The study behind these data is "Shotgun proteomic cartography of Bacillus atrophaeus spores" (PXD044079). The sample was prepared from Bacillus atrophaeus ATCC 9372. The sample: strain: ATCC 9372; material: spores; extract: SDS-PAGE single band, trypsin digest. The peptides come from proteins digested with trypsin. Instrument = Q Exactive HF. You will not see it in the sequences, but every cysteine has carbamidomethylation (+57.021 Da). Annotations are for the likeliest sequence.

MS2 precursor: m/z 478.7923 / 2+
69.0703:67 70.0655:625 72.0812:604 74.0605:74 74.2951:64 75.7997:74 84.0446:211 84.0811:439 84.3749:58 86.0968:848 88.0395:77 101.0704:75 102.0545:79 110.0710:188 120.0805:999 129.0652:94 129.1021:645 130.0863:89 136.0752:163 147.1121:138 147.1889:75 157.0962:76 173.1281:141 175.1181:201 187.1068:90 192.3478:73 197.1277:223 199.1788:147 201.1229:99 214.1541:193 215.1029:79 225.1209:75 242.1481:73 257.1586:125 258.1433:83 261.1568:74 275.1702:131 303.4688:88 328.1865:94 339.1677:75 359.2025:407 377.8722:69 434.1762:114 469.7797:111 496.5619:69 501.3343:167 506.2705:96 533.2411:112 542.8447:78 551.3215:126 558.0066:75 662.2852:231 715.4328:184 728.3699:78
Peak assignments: y1 +K = 147.1121; y2 +Q = 275.1702; y4 +LL = 501.3343; y6 +DV = 715.4328; b2 +QI = 242.1481; y1-H2O = 129.1021; y1-NH3 = 130.0863; y2-H2O = 257.1586; y2-NH3 = 258.1433; b2-NH3 = 225.1209; b3-H2O = 339.1677; b5-H2O = 551.3215; a1 = 101.0704; a2 = 214.1541; prec-H2O^2 = 469.7797; internal-IDV = 328.1865; Imm-V = 72.0812; Imm-Q-NH3 = 84.0446; Imm-K-NH3 = 84.0811; Imm-L/I = 86.0968; Imm-D = 88.0395
Peptide matches: {"QIDVLLQK": "95%"}
Calculated monoisotopic mass: 955.5702 Da
Matched intensity: 47%
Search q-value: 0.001
From protein: Acetylornithine deacetylase (BATR1942_05470, A0ABM5LW98)
Position in protein: 4-11
Precursor neutral mass: 955.570 Da